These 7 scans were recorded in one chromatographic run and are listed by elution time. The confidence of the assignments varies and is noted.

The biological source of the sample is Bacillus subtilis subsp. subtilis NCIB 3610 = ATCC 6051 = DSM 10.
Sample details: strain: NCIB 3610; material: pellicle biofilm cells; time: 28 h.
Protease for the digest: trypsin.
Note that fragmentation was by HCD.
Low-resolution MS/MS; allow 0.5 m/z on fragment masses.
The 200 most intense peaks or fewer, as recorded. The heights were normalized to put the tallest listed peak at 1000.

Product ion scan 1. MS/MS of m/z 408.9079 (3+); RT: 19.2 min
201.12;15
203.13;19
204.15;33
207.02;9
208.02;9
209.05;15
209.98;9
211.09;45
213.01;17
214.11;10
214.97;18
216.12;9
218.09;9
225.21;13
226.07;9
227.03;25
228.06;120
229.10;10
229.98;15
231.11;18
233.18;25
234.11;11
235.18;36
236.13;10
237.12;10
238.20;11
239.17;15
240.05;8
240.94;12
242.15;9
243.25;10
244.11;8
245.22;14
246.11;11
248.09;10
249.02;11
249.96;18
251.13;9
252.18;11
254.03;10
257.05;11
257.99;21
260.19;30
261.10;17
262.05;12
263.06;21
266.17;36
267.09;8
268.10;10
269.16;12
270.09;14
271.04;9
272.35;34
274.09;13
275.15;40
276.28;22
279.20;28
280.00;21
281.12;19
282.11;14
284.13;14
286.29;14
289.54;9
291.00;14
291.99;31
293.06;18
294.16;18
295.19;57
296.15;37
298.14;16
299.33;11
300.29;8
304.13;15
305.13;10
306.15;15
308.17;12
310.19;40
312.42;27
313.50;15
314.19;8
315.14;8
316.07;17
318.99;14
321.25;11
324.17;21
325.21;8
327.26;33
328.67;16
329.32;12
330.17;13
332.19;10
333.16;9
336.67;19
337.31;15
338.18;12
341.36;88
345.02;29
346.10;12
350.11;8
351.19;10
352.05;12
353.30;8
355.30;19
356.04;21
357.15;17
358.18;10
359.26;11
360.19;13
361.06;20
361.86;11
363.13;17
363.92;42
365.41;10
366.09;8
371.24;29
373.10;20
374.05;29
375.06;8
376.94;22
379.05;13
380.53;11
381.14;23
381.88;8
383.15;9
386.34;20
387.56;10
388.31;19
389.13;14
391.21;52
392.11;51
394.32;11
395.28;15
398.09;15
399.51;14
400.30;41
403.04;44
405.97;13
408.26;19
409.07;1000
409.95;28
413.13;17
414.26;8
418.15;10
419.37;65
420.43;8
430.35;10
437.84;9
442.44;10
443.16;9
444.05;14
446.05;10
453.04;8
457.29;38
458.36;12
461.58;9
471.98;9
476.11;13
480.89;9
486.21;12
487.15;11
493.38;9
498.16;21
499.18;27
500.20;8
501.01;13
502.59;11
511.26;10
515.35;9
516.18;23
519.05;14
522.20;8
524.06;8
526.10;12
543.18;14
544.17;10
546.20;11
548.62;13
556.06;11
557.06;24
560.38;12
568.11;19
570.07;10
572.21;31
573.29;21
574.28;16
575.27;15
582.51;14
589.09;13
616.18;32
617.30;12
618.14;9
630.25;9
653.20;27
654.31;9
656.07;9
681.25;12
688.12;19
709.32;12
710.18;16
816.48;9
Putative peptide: IK(but)PYHQIAGK
Est. probability: 85%
Also possible: anything else 15%
Modifications: butyrylation on K2; Calculated monoisotopic mass: 1223.7026 Da; Matched intensity: 10%
What each peak is:
y(2) 204.15
y(3) 275.15
b(8)(3+) 341.36
y(4) 388.31
b(3)-H2O 391.21
p-H2O(3+) 403.04
b(6)(2+) 419.37
y(8)(2+) 457.29
y(5) 516.18
b(4) 572.21
b(5) 709.32
y(7) 816.48

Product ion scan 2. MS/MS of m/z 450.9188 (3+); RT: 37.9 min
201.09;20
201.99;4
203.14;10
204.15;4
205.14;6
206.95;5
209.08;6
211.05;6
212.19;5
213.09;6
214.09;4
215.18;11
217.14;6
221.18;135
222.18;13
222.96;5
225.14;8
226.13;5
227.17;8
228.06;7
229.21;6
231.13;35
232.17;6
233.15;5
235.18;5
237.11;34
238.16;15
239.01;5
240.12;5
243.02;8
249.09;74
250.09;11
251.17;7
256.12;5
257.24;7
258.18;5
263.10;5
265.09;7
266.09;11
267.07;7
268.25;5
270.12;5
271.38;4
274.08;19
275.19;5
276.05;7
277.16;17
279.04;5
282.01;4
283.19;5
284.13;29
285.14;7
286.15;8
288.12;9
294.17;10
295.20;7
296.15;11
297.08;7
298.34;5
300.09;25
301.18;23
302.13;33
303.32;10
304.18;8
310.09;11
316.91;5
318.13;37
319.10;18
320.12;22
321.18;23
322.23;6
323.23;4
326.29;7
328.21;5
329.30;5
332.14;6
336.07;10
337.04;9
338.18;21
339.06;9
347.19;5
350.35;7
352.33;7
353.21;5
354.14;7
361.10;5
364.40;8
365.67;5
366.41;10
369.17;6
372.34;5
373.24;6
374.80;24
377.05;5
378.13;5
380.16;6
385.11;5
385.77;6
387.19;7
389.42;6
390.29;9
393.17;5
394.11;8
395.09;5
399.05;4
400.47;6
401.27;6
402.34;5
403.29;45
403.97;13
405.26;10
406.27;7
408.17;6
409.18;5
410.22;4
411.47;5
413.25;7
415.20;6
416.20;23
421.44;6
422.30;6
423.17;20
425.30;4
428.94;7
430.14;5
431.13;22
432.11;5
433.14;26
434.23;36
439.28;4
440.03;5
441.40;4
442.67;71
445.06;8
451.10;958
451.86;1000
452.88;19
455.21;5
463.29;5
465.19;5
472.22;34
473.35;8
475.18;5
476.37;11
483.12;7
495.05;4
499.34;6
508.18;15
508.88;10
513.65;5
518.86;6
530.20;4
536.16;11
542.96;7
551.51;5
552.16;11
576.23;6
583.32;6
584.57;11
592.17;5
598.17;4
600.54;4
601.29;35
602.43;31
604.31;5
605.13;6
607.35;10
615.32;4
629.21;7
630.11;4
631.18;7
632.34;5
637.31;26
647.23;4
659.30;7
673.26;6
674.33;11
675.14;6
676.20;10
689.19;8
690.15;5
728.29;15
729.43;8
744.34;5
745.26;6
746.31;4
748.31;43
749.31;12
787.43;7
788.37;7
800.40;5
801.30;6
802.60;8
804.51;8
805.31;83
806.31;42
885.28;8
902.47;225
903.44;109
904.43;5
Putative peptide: FTSIPGFEK(but)VR
Est. probability: 85%
Also possible: anything else 15%
Modifications: butyrylation on K9; Calculated monoisotopic mass: 1349.7343 Da; Matched intensity: 24%
What each peak is:
a(2) 221.18
b(2)-H2O 231.13
b(2) 249.09
y(2) 274.08
b(6)(2+) 302.13
b(3)-H2O 318.13
b(3) 336.07
y(5)(2+) 374.80
y(6)(2+) 403.29
y(7)-H2O(2+) 442.67
y(3) 472.22
y(3)+i 473.35
y(4) 601.29
y(5) 748.31
y(5)+i 749.31
y(6) 805.31
y(6)+i 806.31
y(7) 902.47
y(7)+i 903.44

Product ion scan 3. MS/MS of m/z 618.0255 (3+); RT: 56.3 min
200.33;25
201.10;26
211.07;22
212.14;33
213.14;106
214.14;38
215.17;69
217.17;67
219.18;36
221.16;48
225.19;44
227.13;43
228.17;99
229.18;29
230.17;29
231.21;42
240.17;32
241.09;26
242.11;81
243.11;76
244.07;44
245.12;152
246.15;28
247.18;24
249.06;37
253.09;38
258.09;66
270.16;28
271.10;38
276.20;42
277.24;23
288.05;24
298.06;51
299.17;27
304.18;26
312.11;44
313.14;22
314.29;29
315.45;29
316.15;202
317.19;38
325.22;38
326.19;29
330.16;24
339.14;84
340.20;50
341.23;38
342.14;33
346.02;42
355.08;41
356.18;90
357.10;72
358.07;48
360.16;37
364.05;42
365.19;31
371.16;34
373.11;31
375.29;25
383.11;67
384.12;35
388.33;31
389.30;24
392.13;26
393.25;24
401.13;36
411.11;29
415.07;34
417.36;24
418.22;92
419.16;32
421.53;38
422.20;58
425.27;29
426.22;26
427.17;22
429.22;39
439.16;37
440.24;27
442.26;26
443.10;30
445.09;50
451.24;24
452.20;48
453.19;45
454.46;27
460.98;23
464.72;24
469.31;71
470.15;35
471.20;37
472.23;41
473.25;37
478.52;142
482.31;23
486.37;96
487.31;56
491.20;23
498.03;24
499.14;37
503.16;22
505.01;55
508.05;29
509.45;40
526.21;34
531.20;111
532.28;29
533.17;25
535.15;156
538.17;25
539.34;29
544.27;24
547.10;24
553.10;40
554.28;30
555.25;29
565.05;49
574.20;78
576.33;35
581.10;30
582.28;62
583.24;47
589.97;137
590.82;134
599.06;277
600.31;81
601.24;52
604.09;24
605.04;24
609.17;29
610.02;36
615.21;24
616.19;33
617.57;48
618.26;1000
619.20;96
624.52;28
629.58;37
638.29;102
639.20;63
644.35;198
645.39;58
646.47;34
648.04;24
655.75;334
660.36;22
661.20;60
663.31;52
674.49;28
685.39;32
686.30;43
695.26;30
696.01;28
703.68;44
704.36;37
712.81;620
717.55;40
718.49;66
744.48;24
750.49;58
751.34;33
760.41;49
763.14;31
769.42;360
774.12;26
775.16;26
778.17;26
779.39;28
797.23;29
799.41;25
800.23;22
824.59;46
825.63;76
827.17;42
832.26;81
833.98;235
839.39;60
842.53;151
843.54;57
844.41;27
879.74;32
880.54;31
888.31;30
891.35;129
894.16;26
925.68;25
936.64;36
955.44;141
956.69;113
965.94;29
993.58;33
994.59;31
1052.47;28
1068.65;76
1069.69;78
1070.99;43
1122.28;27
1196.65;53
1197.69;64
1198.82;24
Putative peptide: ADELNLQILK(but)LINER
Est. probability: 60%
Also possible: anything else 40%
What each peak is:
b(3)-H2O 298.06
y(2) 304.18
b(3) 316.15
y(3) 418.22
y(3)+i 419.16
b(4) 429.22
y(7)(2+) 478.52
y(4) 531.20
y(4)+i 532.28
y(8)(2+) 535.15
y(9)-H2O(2+) 589.97
y(9)(2+) 599.06
b(6)-H2O 638.29
y(5) 644.35
y(5)+i 645.39
y(10)(2+) 655.75
y(11)(2+) 712.81
y(12)(2+) 769.42
y(13)(2+) 833.98
b(14)(2+) 839.39
y(6) 842.53
y(6)+i 843.54
y(14)(2+) 891.35
y(8) 1068.65
y(9) 1196.65

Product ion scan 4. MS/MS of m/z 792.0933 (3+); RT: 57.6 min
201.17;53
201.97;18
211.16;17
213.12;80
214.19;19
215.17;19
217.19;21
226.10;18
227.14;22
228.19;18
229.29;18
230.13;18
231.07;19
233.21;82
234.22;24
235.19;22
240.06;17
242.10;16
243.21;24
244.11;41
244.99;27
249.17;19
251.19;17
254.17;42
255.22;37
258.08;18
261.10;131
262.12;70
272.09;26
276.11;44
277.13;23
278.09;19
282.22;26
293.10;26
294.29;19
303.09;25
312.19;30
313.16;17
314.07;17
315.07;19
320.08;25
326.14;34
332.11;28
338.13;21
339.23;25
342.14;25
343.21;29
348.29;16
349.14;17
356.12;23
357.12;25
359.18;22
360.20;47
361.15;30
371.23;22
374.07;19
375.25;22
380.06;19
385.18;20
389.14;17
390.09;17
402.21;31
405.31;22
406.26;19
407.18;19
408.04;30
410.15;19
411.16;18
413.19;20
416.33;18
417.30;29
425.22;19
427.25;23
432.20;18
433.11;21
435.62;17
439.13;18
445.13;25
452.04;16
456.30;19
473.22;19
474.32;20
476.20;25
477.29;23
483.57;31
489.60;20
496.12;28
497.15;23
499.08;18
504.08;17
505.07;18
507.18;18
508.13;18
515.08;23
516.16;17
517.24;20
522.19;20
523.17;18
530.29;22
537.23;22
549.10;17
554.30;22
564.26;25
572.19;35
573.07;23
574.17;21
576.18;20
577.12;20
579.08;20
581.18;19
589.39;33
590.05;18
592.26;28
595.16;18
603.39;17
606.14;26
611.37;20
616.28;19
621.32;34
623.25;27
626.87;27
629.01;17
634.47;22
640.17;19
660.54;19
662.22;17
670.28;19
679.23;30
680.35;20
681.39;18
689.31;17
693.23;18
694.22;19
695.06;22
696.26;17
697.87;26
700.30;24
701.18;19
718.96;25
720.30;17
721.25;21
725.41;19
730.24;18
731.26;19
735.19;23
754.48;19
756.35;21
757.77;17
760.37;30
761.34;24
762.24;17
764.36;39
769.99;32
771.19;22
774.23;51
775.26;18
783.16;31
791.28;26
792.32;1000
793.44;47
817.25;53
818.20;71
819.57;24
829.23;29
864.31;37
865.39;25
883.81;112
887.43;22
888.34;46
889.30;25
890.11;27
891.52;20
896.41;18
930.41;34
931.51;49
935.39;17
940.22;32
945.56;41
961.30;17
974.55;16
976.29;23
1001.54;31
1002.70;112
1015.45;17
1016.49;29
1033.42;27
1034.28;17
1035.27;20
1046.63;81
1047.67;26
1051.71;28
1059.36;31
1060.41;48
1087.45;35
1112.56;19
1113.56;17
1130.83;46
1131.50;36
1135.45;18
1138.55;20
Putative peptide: LSAVLERLTEVEGFEQFLHR at M+1
Est. probability: 99%
Modifications: none; Calculated monoisotopic mass: 2372.2488 Da; Matched intensity: 9%
What each peak is:
b(2) 201.17
y(3)(2+) 213.12
a(3) 244.11
b(3)-H2O 254.17
b(3) 272.09
y(2) 312.19
b(4) 371.23
y(3) 425.22
y(4) 572.19
y(5) 700.30
y(15)(2+) 945.56
y(8) 1033.42
y(8)+i 1034.28
y(17)(2+) 1051.71
b(10) 1112.56
y(19)(2+) 1130.83

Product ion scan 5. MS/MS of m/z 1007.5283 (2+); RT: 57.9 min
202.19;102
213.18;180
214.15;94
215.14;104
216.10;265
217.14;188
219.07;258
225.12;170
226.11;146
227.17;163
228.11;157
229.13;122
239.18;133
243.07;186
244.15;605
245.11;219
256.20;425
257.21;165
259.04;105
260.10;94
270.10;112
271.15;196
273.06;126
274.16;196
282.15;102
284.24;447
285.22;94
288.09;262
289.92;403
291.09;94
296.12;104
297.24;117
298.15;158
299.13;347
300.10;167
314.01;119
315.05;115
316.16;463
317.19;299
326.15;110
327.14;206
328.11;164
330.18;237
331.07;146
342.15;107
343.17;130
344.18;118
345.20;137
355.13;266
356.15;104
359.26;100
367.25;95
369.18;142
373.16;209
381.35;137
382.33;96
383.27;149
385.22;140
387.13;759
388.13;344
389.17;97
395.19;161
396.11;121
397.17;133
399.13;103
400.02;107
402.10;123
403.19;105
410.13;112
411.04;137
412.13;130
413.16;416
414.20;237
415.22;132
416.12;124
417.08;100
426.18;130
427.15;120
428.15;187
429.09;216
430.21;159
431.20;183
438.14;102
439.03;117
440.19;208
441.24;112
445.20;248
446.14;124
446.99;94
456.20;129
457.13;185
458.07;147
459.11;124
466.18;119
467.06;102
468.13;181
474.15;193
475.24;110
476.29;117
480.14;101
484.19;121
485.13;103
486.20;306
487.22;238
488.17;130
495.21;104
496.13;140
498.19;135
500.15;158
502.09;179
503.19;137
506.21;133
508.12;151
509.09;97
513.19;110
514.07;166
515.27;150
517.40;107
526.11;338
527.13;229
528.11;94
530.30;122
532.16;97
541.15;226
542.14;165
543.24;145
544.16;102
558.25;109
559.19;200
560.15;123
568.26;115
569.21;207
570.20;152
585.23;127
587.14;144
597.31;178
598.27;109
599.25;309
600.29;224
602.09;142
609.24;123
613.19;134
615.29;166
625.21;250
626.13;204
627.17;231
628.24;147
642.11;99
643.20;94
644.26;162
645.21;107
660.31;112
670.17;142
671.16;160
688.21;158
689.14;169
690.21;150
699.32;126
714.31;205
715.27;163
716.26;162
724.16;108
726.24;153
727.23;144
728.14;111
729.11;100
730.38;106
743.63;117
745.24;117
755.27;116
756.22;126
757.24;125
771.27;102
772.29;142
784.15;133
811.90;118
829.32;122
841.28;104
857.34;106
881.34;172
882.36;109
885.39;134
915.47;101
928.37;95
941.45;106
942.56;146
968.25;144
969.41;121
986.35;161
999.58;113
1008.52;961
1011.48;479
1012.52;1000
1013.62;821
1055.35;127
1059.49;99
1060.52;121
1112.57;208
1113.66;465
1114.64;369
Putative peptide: WEEGGETLTPSLDLVGK(but)I
Est. probability: 75%
Also possible: anything else 25%
What each peak is:
b(2) 316.16
y(2) 330.18
y(3)-H2O 369.18
y(3) 387.13
y(4) 486.20
b(4) 502.09
b(5) 559.19
y(5) 599.25
b(6)-H2O 670.17
b(6) 688.21
y(6) 714.31
y(9) 1011.48
y(10) 1112.57

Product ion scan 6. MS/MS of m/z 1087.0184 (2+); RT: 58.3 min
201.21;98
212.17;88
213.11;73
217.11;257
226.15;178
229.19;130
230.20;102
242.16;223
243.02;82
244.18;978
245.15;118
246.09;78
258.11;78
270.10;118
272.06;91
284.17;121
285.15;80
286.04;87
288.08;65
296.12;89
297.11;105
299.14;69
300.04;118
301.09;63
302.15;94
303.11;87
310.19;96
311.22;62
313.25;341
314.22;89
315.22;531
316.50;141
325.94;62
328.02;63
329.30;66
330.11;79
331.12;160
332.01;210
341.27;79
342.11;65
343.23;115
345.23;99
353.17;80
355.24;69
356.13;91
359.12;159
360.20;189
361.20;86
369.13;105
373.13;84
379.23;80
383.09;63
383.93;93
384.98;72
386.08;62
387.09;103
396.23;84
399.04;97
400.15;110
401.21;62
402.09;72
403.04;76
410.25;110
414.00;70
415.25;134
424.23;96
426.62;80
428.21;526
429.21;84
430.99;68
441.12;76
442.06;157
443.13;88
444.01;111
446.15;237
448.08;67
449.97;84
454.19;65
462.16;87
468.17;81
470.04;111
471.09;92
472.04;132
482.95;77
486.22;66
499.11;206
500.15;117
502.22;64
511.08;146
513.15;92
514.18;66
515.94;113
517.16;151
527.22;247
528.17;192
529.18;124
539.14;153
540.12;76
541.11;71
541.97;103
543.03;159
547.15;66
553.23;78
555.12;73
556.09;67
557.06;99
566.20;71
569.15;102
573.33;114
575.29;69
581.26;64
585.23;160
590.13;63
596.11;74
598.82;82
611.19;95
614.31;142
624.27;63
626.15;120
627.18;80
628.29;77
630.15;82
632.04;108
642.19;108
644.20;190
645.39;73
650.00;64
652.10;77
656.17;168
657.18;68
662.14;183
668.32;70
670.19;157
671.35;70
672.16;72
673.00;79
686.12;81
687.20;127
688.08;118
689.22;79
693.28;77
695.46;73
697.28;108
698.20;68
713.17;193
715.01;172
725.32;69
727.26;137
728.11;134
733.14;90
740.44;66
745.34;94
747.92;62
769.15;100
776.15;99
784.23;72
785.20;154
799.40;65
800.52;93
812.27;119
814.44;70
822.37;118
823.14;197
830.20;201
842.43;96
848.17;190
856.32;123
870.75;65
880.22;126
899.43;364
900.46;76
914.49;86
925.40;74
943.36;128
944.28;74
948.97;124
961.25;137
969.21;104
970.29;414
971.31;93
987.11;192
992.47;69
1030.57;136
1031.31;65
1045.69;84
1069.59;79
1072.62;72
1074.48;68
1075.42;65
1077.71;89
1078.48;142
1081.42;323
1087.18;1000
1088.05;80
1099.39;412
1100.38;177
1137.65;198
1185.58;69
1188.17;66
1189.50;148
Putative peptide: SEDGGTDADILEAGEWVLAPK
Est. probability: 99%
Modifications: none; Calculated monoisotopic mass: 2172.0223 Da; Matched intensity: 24%; Specificity: one end was not made by the enzyme
What each peak is:
b(2) 217.11
y(2) 244.18
y(3)-H2O 297.11
y(3) 315.22
b(3) 332.01
y(4) 428.21
y(4)+i 429.21
b(5) 446.15
y(5) 527.22
b(6) 547.15
b(7)-H2O 644.20
b(7)-H2O+i 645.39
b(7) 662.14
b(8) 733.14
b(9)-H2O 830.20
y(7) 842.43
b(9) 848.17
y(8) 899.43
y(8)+i 900.46
b(10) 961.25
y(9) 970.29
y(9)+i 971.31
b(11) 1074.48
y(10) 1099.39
y(10)+i 1100.38

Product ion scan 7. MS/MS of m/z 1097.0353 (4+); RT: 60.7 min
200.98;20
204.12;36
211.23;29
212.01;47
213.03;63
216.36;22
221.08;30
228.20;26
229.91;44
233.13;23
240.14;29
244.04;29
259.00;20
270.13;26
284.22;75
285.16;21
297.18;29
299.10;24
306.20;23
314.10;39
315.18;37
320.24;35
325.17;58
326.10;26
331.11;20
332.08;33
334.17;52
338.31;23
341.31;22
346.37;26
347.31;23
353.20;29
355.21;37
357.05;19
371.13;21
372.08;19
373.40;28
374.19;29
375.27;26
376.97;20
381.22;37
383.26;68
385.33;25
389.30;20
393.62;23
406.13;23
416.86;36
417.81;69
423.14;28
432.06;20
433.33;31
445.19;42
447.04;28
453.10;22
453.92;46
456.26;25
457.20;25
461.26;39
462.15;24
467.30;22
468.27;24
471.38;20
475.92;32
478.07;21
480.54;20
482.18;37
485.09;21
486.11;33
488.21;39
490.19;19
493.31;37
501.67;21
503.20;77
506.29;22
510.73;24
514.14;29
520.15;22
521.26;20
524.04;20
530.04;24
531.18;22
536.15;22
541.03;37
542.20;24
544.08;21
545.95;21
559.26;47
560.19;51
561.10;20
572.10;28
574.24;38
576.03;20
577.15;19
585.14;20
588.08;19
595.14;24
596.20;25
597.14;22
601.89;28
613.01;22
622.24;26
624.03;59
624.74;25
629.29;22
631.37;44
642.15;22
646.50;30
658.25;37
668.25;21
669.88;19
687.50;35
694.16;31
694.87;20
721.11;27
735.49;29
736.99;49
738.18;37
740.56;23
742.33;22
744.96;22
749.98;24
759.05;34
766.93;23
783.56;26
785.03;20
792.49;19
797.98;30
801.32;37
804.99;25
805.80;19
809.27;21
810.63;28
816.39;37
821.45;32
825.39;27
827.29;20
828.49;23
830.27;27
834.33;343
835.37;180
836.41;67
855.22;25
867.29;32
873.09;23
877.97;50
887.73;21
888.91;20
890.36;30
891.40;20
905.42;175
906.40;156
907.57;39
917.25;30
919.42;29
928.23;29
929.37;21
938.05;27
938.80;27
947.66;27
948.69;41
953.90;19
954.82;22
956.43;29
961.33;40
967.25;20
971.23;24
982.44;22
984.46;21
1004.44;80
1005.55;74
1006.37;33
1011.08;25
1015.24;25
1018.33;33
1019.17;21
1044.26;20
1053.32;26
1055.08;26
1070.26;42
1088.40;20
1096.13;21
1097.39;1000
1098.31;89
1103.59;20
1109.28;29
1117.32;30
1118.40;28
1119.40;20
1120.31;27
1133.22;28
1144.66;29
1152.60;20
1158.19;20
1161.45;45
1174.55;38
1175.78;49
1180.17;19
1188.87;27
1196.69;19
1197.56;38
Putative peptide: GIIVNDFMQTSEPNIYAVGEC(cam)AEHNGTVYGLVAPLYEQGK at M+1
Est. probability: 70%
Also possible: GIIVNDFMQTSEPNIYAVGEC(cam)AEHN(deam)GTVYGLVAPLYEQGK 20%; anything else 10%
The extra dalton could be deamidation or an isotope peak.
What each peak is (best match):
y(2) 204.12
b(3) 284.22
y(3)-H2O 314.10
y(3) 332.08
b(4) 383.26
y(4) 461.26
y(5) 624.03
y(7) 834.33
y(7)+i 835.37
b(8) 890.36
b(8)+i 891.40
y(8) 905.42
y(9) 1004.44
b(9) 1018.33
b(9)+i 1019.17
y(11) 1174.55